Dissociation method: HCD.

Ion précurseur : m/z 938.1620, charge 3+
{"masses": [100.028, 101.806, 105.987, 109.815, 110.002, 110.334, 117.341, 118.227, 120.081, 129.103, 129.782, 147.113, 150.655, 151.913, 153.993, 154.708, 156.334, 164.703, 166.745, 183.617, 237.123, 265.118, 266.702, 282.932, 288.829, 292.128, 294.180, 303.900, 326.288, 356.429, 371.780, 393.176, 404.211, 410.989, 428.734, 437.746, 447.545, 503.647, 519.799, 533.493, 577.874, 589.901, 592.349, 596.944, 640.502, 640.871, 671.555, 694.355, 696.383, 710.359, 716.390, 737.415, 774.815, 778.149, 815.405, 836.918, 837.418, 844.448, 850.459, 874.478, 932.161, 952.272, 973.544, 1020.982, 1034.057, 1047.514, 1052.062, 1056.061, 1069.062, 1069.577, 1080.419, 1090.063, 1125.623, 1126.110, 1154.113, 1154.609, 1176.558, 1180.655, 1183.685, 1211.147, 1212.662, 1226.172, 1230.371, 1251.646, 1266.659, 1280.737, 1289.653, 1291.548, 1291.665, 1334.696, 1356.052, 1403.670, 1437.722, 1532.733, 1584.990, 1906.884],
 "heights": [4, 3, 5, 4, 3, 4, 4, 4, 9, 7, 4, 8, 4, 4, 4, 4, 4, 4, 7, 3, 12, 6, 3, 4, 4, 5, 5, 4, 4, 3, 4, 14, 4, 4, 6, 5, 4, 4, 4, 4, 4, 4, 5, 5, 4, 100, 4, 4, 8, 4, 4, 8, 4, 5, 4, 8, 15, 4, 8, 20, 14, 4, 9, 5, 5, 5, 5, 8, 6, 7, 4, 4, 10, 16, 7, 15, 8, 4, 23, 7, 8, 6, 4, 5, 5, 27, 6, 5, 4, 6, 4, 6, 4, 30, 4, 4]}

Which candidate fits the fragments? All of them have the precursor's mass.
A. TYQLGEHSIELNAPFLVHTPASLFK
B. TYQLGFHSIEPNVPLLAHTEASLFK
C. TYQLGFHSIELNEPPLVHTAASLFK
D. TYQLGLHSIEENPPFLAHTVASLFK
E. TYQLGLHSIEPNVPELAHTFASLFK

TYQLGFHSIELNEPPLVHTAASLFK, labeled C. Matches (b and y ions) = 5 for A, 9 for B, 21 for C, 7 for D and 6 for E.

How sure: very strong, 99%
Assignments: y1 at 147.113; y2 at 294.180; y7 at 737.415; y8 at 874.478; y8++ at 437.746; y9 at 973.544; y11 at 1183.685; y11++ at 592.349; y12 at 1280.737; y12++ at 640.871; y19++ at 1052.062; y21++ at 1154.113; b2 at 265.118; b3 at 393.176; b6 at 710.359; b9 at 1047.514; b10 at 1176.558; b11 at 1289.653; b12 at 1403.670; b13 at 1532.733; b14++ at 815.405; y1-H2O at 129.103; y8-H2O++ at 428.734; y13-H2O++ at 696.383; b23-NH3++ at 1251.646; a2 at 237.123; prec-H2O+++ at 932.161; internal-YQ at 292.128; F immonium at 120.081; y21++ iso1 at 1154.609